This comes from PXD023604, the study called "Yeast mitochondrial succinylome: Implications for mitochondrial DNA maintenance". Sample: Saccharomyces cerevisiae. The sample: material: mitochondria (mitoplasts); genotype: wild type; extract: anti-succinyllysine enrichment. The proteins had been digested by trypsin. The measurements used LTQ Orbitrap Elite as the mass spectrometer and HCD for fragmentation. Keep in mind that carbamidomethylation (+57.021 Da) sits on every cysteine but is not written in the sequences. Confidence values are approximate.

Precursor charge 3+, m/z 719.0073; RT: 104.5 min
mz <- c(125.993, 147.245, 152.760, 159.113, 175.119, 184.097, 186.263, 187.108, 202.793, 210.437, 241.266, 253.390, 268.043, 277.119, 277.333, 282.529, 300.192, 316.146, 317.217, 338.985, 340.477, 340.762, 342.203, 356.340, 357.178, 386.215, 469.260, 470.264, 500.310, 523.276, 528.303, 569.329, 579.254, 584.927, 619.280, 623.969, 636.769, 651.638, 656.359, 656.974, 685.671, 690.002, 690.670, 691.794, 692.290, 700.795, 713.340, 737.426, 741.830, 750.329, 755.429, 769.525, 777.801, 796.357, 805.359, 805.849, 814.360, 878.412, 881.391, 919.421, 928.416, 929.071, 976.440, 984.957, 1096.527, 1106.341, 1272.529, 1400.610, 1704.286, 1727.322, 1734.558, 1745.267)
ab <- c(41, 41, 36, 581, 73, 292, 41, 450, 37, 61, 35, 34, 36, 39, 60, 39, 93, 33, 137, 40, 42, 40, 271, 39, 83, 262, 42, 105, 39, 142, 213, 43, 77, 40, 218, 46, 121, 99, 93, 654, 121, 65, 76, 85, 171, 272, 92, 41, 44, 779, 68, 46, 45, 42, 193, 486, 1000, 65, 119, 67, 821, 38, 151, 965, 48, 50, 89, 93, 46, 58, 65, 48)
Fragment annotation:
159.113  a2
175.119  y1
187.108  b2
277.119  int(FE)
300.192  b3
342.203  int(LK(+100.02))
357.178  int(K(+100.02)Q)
386.215  y3
470.264  int(LK(+100.02)Q)
500.310  a4
523.276  y4
528.303  b4
569.329  int(VLK(+100.02)Q)
579.254  y9^2+
619.280  y14^3+
636.769  y10^2+
656.359  b5
656.974  y15^3+
690.002  y16^3+
691.794  y11-18^2+
692.290  y11-17^2+
700.795  y11^2+
713.340  precursor-17^3+
737.426  b6-18
750.329  y12^2+
755.429  b6
805.359  y13-18^2+
805.849  y13-17^2+
814.360  y13^2+
881.391  y7
919.421  y14-18^2+
928.416  y14^2+
976.440  y15-17^2+
984.957  y15^2+
1272.529  y10
Top candidate: SVLK(+100.02)QVQDFEENDHPNR
Estimated confidence: 0.99
Elemental formula: C91H139N27O34; Explained intensity: 80%; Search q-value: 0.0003; Organism: Saccharomyces cerevisiae; Order not fixed by the main ion series: F9-E10, E11-D13, P15-N16